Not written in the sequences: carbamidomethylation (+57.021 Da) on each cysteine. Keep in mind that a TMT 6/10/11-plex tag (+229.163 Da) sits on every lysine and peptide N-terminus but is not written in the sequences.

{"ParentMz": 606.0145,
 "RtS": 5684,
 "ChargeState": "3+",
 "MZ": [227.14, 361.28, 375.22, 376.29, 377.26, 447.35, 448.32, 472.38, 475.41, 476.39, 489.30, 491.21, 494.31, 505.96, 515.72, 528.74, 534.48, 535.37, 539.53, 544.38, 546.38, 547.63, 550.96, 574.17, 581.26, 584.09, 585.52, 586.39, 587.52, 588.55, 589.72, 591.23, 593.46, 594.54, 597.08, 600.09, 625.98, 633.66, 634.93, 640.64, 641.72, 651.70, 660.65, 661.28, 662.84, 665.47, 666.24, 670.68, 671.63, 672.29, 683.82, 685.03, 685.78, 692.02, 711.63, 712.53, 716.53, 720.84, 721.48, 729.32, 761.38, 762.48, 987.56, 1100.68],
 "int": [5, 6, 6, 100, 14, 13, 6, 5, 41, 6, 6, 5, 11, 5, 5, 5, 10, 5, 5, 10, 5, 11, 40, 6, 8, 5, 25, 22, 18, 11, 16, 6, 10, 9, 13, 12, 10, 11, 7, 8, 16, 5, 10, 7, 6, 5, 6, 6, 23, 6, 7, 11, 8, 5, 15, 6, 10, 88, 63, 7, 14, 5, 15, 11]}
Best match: MPSSEPELIQVK
Confidence in the match: 99%
PTMs: only the fixed ones
Formula: C75[13C]8H140N16[15N]2O24S
Error: -0.1 ppm
Intensity explained: 48%
Bonds covered: 6 of 11
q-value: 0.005
Neutral mass: 1815.022 Da
Order not shown by the fragments: P2-E5, P6-E7, I9-Q10
Peak labels:
- 376.29: y1
- 720.84: b11++
- 475.41: y2
- 550.96: b8++
- 585.52: y3-H2O
- 671.63: b10++ or y10-NH3++
- 987.56: b7
- 377.26: y1 13C
- 761.38: b5
- 600.09: precursor-H2O+++
- 494.31: b7++
- 1100.68: b8
- 716.53: y4
- 476.39: y2 13C
- 361.28: b1
- 762.48: b5 13C

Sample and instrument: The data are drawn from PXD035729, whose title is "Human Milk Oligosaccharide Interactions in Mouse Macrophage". The sample is from Mus musculus. The sample: strain: RAW 264.7; material: macrophage cells; extract: streptavidin enrichment of probe-crosslinked proteins. Protease used: trypsin. Acquired with CID fragmentation. MS2 resolution: low (0.5 m/z tolerance).